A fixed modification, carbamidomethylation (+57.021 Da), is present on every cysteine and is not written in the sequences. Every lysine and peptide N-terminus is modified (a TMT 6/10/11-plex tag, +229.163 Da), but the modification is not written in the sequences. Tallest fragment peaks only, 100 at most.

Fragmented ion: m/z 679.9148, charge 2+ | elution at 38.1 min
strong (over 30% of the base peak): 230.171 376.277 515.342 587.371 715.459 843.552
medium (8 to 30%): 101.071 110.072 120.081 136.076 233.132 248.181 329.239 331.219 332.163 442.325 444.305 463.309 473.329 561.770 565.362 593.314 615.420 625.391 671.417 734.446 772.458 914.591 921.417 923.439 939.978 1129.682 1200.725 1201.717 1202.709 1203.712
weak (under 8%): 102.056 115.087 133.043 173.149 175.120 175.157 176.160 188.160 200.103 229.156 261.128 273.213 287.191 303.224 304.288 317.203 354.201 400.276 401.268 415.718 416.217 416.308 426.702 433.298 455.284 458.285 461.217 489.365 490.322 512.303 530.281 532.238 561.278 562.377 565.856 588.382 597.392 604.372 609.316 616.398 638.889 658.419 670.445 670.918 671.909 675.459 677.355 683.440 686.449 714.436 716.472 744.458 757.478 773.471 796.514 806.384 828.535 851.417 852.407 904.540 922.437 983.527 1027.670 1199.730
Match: PQGLFPGGK
Estimated confidence: 0.99
Modified residues: only the fixed ones | Calculated mass: 1357.8124 Da | Mass error: +2.0 ppm | Matched intensity: 29% | Protein match: Chromogranin-A (Chga, P10354) | Organism: Rattus norvegicus | Measured neutral mass: 1357.815 Da | Order not fixed by the main ion series: P1-Q2
Fragment ions:
mz,ion
230.171,tag ion
376.277,y1
587.371,y4
772.458,b5
120.081,imm F
625.391,b4
734.446,y5
101.071,imm Q
671.417,parent-H2O²⁺ iso1
512.303,b3
455.284,b2
904.540,y7
490.322,y3
670.918,parent-H2O²⁺
433.298,y2
744.458,a5
597.392,a4

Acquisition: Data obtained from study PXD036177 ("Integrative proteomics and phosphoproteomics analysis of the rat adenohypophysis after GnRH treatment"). Biological source: Rattus norvegicus. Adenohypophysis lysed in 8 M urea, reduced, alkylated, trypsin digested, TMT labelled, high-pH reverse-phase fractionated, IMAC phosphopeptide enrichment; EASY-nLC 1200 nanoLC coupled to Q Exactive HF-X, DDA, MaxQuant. Experimental condition: material: adenohypophysis; multiplexed conditions: negative control and GnRH (gonadorelin) treated. The protease here was trypsin. Frag. method: HCD.